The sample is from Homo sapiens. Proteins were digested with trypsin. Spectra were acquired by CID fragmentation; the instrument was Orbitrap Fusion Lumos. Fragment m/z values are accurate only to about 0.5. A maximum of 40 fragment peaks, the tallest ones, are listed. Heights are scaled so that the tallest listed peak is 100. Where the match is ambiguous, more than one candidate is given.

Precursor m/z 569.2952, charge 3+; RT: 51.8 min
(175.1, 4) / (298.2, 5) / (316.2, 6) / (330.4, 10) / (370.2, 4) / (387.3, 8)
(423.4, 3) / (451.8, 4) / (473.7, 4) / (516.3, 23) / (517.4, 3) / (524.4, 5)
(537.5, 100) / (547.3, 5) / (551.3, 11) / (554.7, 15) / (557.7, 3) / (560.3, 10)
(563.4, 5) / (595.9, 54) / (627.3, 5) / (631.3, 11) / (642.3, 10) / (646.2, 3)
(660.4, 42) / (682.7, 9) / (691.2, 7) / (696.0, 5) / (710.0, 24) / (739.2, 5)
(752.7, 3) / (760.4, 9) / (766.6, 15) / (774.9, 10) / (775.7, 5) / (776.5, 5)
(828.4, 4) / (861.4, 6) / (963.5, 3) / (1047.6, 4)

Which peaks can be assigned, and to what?
175.1 y1 | 387.3 y3 | 516.3 y4 | 631.3 y5 | 316.2 y5^2 | 760.4 y6 | 861.4 y7 | 1047.6 y8 | 524.4 y8^2 | 330.4 b4^2 | 423.4 b5^2 | 473.7 b6^2 | 595.9 b8^2 | 660.4 b9^2 | 710.0 b10^2 | 766.6 b11^2 | 370.2 y3-NH3 | 642.3 b4-NH3 | 828.4 b5-NH3 | 563.4 precursor-H2O^3 | 517.4 y4 M+1

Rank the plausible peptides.
[TMT6plex]-RSGEWTEDEVLR
Confidence: 99%

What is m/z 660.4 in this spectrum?
The ion at m/z 660.4 is b9^2, corresponding to the first 9 residues (RSGEWTEDE), charge 2+.

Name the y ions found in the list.
y1, y3, y4, y5, y6, y7 and y8.

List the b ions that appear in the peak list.
b4, b5, b6, b8, b9, b10 and b11.